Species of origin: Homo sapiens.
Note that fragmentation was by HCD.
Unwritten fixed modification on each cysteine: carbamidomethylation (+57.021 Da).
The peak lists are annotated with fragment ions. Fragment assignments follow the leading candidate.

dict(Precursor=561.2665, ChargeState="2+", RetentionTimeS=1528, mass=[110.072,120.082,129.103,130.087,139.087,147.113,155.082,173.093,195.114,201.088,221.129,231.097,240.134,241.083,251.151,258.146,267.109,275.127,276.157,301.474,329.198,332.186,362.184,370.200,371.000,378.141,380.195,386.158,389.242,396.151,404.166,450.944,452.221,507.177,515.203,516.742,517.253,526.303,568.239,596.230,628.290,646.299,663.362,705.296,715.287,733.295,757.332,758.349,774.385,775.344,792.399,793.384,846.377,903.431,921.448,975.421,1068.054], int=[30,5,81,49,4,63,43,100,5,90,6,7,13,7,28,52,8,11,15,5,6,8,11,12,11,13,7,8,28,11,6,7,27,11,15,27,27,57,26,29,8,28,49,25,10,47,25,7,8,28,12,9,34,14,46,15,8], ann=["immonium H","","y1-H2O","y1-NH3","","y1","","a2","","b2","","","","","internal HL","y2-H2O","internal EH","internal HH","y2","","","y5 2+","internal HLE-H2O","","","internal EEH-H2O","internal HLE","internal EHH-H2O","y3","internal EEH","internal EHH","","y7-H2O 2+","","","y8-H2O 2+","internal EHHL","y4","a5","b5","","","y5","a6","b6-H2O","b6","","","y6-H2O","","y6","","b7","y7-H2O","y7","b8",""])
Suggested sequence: AEEEHHLEK (prob. 0.99)
Modified residues: none
Bonds covered: 7 of 8
Protein match: Synaptotagmin-16 (SYT16, Q17RD7)
Position in protein: 141-149
Species: Homo sapiens
Precursor neutral mass: 1120.518 Da
Residues whose order the peaks leave open: A1-E2